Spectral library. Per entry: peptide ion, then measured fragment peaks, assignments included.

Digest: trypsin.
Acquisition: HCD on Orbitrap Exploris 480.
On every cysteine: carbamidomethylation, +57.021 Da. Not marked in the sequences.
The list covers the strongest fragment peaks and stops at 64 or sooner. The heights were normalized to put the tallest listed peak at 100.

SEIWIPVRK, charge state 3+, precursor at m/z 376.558
110.071 5
120.081 13
126.055 10
129.102 14 y1-H2O
130.065 6
130.086 3 y1-NH3
132.081 3
136.076 6
141.102 15
144.065 2
147.113 7 y1
154.050 10
157.133 13
159.092 27 imm W
166.086 3
169.134 11 PV-CO internal
171.076 9
173.129 4
175.071 3
175.119 7
185.129 3
187.087 6
189.087 32 a2
197.129 5 PV internal
198.128 4
215.139 8 EI-CO internal
217.082 30 b2
217.137 7
235.108 5
242.187 3
243.134 4 EI internal
245.130 3
249.099 4
250.172 15 y4²⁺
251.151 3
255.150 5
272.176 28 IW-CO internal
275.208 3
286.188 3 y2-NH3
300.171 22 IW internal
303.214 3 y2
312.155 3 b3-H2O
330.166 12 b3
353.229 5 PVR internal
371.240 26
382.245 5
388.292 3
397.165 7
402.282 7 y3
409.219 10
472.253 3
482.309 5 y4-NH3
484.322 5
488.251 2 a4
492.293 4
499.335 100 y4
510.246 3
516.245 6 b4
612.418 25 y5
630.418 8
641.343 4
670.406 3
743.502 3
798.498 11 y6
Posterior probability: 0.99

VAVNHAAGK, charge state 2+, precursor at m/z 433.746
110.071 100 imm H
127.123 5
129.102 60 y1-H2O
130.086 19 y1-NH3
136.076 14
143.118 57 a2
147.113 29 y1
155.118 5
158.092 4
171.113 44 b2
175.119 14
181.108 8 HA-CO internal
193.109 5
195.088 5
204.077 4
204.134 11 y2
208.953 9
209.104 17 HA internal
210.951 16
214.119 4 VN internal
221.103 9
252.110 12 NH internal
275.172 9 y3
285.103 7
299.159 10 y6²⁺
310.176 25
323.147 7 NHA internal
340.180 4 y7-NH3²⁺
346.209 15 y4
348.693 14 y7²⁺
351.177 8 VNH internal
384.212 35 y8²⁺
394.183 9 NHAA internal
394.219 5
402.189 7
405.188 4
405.224 4
421.139 4
422.214 19 AVNH internal
447.230 4
465.256 6
483.268 22 y5
493.251 20
494.199 20
544.320 11
548.279 5
550.273 4
558.197 12
560.266 8
564.288 8
580.285 7 y6-NH3
583.271 5
597.310 40 y6
621.312 5
624.265 11
659.347 13
666.310 9
673.351 10
679.354 5 y7-NH3
696.379 40 y7
730.384 23
737.349 5
750.392 5 y8-NH3
767.416 38 y8
Posterior probability: 0.99

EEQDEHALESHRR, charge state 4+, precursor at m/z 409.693
110.071 56 imm H
112.087 10 imm R-NH3
129.066 17
129.102 27
130.086 6
136.076 10
147.113 8
158.092 7 y1-NH3
166.053 5
167.082 17
173.129 10
175.119 49 y1
195.077 26
213.087 18
215.139 34
221.104 7
229.002 15
231.098 8 a2
240.099 5
241.083 20 b2-H2O
243.134 19
246.156 11
249.099 11
269.648 6 y4-NH3²⁺
271.028 20
277.647 9
278.161 25 y4²⁺
335.850 44 y8³⁺
342.681 10 y5²⁺
345.189 27
367.186 6
372.861 36
377.703 8
378.693 18
378.863 9 y9³⁺
388.564 8
399.223 35 y6²⁺
402.181 6
405.528 5
417.201 20 y10³⁺
425.736 6 y7-H2O²⁺
426.229 6 y7-NH3²⁺
434.741 100 y7²⁺
448.213 18
453.889 27
454.217 90
465.172 11
476.247 9
485.224 13
491.228 49
493.166 11
496.904 8
503.270 33 y8²⁺
554.284 6
558.788 8 y9-H2O²⁺
567.794 10 y9²⁺
577.294 68
619.268 6
625.305 13 y10²⁺
634.355 10
662.326 6
688.326 16
706.337 41
726.323 6
Posterior probability: 0.99

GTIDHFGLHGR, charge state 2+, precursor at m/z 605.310
110.071 47 imm H
113.071 4
120.081 3 imm F
129.102 31
130.086 5
131.081 10 a2
136.076 4
147.113 8
150.066 3
159.076 12 b2
175.119 16 y1
186.124 4
187.144 4
225.099 8 DH-CO internal
226.155 7
229.118 5 ID internal
232.141 18 y2
246.127 9
253.093 17 DH internal
254.150 12 b3-H2O
257.140 5 HF-CO internal
285.135 10 HF internal
352.173 6 y3-NH3
366.177 5 IDH internal
369.200 21 y3
400.163 4 DHF internal
404.230 4
412.220 49 y7²⁺
455.241 3 HFGL internal
460.728 5 y8-H2O²⁺
461.224 5 y8-NH3²⁺
469.733 23 y8²⁺
478.241 7
479.221 4
482.283 9 y4
496.251 21 a5
506.235 7 b5-H2O
515.261 4
517.270 5 y9-H2O²⁺
522.276 6 y5-NH3
524.245 16 b5
526.275 17 y9²⁺
539.304 89 y5
576.798 6 y10²⁺
587.297 7
596.305 26 p-H2O²⁺
625.308 4
643.319 8 a6
653.302 3 b6-H2O
669.346 6 y6-NH3
671.313 10 b6
686.372 100 y6
728.335 4 b7
806.404 5 y7-NH3
813.422 4 a8
823.431 50 y7
841.421 6 b8
907.423 4
920.445 4 y8-H2O
921.436 5 y8-NH3
925.433 7
938.458 57 y8
978.477 3 b9
1051.543 9 y9
Posterior probability: 0.99